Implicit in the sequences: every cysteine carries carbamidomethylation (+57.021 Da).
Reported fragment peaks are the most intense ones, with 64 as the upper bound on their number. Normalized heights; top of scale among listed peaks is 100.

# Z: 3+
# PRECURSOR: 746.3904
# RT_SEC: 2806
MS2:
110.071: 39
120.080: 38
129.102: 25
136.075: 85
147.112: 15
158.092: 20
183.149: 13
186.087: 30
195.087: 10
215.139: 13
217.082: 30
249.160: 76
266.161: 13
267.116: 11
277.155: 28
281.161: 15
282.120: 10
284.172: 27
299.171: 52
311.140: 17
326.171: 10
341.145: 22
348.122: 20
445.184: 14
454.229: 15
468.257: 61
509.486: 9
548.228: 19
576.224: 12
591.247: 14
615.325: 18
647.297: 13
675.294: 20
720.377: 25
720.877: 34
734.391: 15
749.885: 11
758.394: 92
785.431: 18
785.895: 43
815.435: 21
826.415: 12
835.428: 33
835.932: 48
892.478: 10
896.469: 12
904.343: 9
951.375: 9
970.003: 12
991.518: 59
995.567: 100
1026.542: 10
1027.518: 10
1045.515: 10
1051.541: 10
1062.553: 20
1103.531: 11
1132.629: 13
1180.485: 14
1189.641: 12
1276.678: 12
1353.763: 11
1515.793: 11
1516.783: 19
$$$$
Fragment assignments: y_1 = 147.112, y_9 = 991.518, y_10 = 1062.553, y_14 = 1515.793, y_14 2+ = 758.394, y_16 2+ = 896.469, y_17 2+ = 970.003, y_18 2+ = 1026.542, b_2 = 186.087, b_3 = 299.171, y_1-H2O = 129.102, y_14-NH3 2+ = 749.885, b_3-H2O = 281.161, a_2 = 158.092, int. PEN = 341.145, int. LPEN = 454.229, F immonium = 120.080, Y immonium = 136.075, y_14 13C = 1516.783
ID: NALFYLPENLAPAKDNFATK [90%]
Elemental formula: C104H157N25O30
Calculated monoisotopic mass: 2236.1528 Da
Explained intensity: 36%
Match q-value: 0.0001
Observed mass: 2236.149 Da
Probable second peptide in the scan: YLSEMTDEQTLVMYSGHPLGLFPSHK [z=4] - b_2 = 277.155, y_2 = 284.172, y_4 = 468.257, y_5 = 615.325, y_7 = 785.431, y_9 = 995.567, y_10 = 1132.629, y_11 = 1189.641, y_12 = 1276.678

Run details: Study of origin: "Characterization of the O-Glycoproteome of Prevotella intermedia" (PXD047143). The material is from Prevotella intermedia ATCC 25611 = DSM 20706. Cleavage enzyme: trypsin. Measured on Orbitrap Fusion Lumos.